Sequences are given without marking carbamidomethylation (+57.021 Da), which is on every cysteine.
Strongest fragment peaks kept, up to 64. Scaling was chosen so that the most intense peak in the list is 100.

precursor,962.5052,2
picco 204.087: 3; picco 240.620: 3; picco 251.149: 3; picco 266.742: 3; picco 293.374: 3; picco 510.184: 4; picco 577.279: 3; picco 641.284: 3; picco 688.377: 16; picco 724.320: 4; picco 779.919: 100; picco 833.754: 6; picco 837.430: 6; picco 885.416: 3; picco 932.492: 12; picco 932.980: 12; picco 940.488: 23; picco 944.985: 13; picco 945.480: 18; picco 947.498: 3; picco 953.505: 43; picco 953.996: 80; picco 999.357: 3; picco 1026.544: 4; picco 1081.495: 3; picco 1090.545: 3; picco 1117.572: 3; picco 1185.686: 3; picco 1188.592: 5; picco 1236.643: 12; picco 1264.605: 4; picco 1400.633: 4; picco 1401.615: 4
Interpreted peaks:
* 779.919 = y(15)(2+)
* 953.996 = precursor-NH3(2+)
* 953.505 = precursor-H2O(2+)
* 945.480 = y(9)
* 688.377 = y(7)
* 1236.643 = b(11)
* 837.430 = y(16)(2+)
* 1188.592 = y(12)
* 1117.572 = y(11)
* 1090.545 = b(10)-NH3
* 251.149 = b(2)
Call: HLDTLRATAQEAQSLGGR
Confidence: 90%
PTMs: none
Calculated monoisotopic mass: 1922.9922 Da
Matched intensity: 70%
Cleavages seen: 6 of 17
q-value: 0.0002
Species: Mus musculus

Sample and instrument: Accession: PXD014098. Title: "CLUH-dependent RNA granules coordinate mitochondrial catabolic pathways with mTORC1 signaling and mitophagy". Source species: Mus musculus. Experimental condition: material: primary hepatocytes; genotype: liver-specific Cluh knockout. Digestion enzyme: trypsin. Tandem mass spectra were obtained on Q Exactive by means of HCD fragmentation.